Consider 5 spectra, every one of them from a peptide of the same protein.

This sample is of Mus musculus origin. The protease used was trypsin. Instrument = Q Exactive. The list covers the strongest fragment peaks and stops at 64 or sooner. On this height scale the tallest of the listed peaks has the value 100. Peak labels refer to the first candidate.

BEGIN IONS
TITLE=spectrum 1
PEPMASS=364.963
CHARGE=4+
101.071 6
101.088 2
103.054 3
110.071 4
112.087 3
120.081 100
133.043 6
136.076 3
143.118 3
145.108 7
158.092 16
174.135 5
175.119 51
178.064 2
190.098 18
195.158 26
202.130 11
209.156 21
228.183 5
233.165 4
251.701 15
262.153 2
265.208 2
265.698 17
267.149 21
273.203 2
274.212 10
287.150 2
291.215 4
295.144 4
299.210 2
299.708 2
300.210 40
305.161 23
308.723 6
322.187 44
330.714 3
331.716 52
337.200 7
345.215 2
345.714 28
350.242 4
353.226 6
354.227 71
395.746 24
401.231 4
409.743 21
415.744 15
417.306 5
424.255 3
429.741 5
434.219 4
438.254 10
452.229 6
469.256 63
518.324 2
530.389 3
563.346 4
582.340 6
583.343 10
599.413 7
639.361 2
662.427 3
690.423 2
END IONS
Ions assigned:
Imm-Q: 101.07
Imm-R-NH3: 112.09
Imm-F: 120.08
Imm-C(cam): 133.04
cleaved tag: 145.11
y1-NH3: 158.09
y1: 175.12
b1^2+: 209.16
b2^2+: 265.70
FF-CO internal: 267.15
FF internal: 295.14
y2-NH3: 305.16
y2: 322.19
b3-NH3^2+: 337.20
b3^2+: 345.71
b4-NH3^2+: 401.23
b4^2+: 409.74
b1: 417.31
b5-NH3^2+: 429.74
b5^2+: 438.25
y3-NH3: 452.23
y3: 469.26
b2: 530.39
y4: 582.34
y5: 639.36
a3: 662.43
b3: 690.42
Suggested sequence: [+144.1021]-K[+144.1021]LC[+57.0215]QGLFFR (confident)

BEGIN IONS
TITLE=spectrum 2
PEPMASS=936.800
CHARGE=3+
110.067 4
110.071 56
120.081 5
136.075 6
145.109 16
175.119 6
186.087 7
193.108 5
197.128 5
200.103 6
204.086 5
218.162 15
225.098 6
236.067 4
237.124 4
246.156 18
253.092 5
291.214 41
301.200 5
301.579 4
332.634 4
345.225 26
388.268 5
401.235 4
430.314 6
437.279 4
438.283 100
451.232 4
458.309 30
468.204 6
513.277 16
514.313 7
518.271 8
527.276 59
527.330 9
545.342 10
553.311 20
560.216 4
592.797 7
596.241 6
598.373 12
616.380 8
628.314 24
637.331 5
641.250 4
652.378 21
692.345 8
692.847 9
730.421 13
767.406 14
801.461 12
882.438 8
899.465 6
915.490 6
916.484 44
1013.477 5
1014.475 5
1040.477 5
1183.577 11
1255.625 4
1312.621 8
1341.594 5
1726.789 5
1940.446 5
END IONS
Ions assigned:
Imm-H: 110.07
Imm-F: 120.08
cleaved tag: 145.11
AN internal: 186.09
AQ internal: 200.10
a1: 218.16
DH-CO internal: 225.10
b1: 246.16
DH internal: 253.09
y1: 291.21
b2: 345.23
a3: 430.31
y2: 438.28
b3: 458.31
HMAQ internal: 468.20
b9-H2O^2+: 518.27
b9^2+: 527.28
b4-H2O: 527.33
b4: 545.34
y3: 553.31
b10^2+: 592.80
b5-H2O: 598.37
b5: 616.38
b11^2+: 628.31
y4: 652.38
b12^2+: 692.35
b12^2+ isotope: 692.85
b6: 730.42
y5: 767.41
b7: 801.46
y6: 882.44
b8-NH3: 899.47
b8: 916.48
y7: 1013.48
y7 isotope: 1014.48
y9: 1183.58
b11: 1255.63
y10: 1312.62
Suggested sequence: [+144.1021]-TVLSANADHMAQIEGLMDDVDFK[+144.1021] (confident)

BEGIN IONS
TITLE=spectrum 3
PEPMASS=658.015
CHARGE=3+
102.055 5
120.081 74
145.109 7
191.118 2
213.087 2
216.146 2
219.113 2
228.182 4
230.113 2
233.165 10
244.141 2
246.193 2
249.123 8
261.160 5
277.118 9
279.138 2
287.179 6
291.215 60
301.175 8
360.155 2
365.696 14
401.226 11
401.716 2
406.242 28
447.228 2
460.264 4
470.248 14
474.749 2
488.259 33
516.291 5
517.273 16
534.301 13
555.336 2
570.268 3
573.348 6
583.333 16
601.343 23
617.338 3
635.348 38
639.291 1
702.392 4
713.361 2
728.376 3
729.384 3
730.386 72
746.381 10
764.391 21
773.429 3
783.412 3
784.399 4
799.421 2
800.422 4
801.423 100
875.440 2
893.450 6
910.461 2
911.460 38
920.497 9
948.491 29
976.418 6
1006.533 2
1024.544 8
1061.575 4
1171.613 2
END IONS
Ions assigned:
Imm-E: 102.06
Imm-F: 120.08
cleaved tag: 145.11
AF-CO internal: 191.12
b1: 216.15
AF internal: 219.11
TQ internal: 230.11
FI-CO internal: 233.17
FE-CO internal: 249.12
FI internal: 261.16
FE internal: 277.12
y1: 291.22
b3: 401.23
y2: 406.24
y6-H2O^2+: 447.23
a4: 460.26
b4-H2O: 470.25
b4: 488.26
y3-H2O: 516.29
y3-NH3: 517.27
y3: 534.30
a5: 573.35
b5-H2O: 583.33
b5: 601.34
y4-H2O: 617.34
y4: 635.35
a6: 702.39
b6-NH3: 713.36
b6: 730.39
y5-H2O: 746.38
y5: 764.39
a7: 773.43
b7-H2O: 783.41
b7-NH3: 784.40
b7: 801.42
y6-H2O: 893.45
y6: 911.46
a8: 920.50
b8: 948.49
y7-H2O: 1006.53
y7: 1024.54
b9: 1061.58
y8: 1171.61
Suggested sequence: [+144.1021]-AANSLEAFIFETQDK[+144.1021] (confident)

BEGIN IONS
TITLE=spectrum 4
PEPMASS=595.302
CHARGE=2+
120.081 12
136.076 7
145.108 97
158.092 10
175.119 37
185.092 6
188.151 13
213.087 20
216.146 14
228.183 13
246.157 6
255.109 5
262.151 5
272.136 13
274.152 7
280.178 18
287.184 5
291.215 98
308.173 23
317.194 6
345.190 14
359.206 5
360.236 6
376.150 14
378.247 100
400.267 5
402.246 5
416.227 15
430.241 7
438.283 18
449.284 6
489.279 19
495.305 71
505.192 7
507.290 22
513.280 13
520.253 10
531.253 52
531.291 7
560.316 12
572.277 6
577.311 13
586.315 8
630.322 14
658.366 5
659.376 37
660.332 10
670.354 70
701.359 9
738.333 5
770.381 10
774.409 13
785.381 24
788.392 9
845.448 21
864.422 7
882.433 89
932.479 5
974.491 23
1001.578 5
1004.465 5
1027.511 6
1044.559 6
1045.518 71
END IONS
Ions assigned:
Imm-Y: 136.08
cleaved tag: 145.11
a1: 280.18
y1: 291.22
b1: 308.17
y2-H2O: 360.24
PDY internal: 376.15
y2: 378.25
y3-H2O: 489.28
PDYE internal: 505.19
y3: 507.29
b3: 520.25
y4: 670.35
y5: 785.38
y6-H2O: 864.42
y6: 882.43
Suggested sequence: [+144.1021]-YPDYESK[+144.1021] (confident)

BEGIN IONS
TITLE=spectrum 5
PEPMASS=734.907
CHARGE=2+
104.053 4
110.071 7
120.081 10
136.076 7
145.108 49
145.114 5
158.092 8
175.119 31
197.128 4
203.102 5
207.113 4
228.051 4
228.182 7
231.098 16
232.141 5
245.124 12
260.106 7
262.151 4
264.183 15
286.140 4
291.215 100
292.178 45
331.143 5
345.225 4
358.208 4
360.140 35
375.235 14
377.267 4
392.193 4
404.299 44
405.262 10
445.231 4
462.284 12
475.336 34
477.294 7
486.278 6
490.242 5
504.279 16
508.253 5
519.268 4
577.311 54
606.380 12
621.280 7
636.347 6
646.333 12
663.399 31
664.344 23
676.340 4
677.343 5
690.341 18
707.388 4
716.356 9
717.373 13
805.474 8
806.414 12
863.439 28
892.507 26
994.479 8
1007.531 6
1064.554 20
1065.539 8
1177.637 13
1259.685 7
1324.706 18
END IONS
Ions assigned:
Imm-M: 104.05
Imm-F: 120.08
cleaved tag: 145.11
AGM internal: 260.11
a1: 264.18
LGD internal: 286.14
y1: 291.22
b1: 292.18
AAGM internal: 331.14
a2: 377.27
y2: 404.30
b2: 405.26
b3: 462.28
y3: 475.34
b4: 577.31
y4: 606.38
a5: 636.35
b5-H2O: 646.33
y5: 663.40
b5: 664.34
b6-H2O: 717.37
y7: 805.47
b7: 806.41
b8: 863.44
y8: 892.51
b9: 994.48
y9: 1007.53
y10: 1064.55
y11: 1177.64
Suggested sequence: [+144.1021]-FLGDSAAGMAIK[+144.1021] (confident)

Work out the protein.
Hypoxia up-regulated protein 1 (Hyou1, Q9JKR6).

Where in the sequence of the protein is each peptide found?
FLGDSAAGMAIK (80-91), TVLSANADHMAQIEGLMDDVDFK (318-340), YPDYESK (531-537), AANSLEAFIFETQDK (739-753), KLCQGLFFR (803-811).

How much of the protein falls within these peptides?
Of the 999 residues in the protein, the peptides cover 66, or 7%.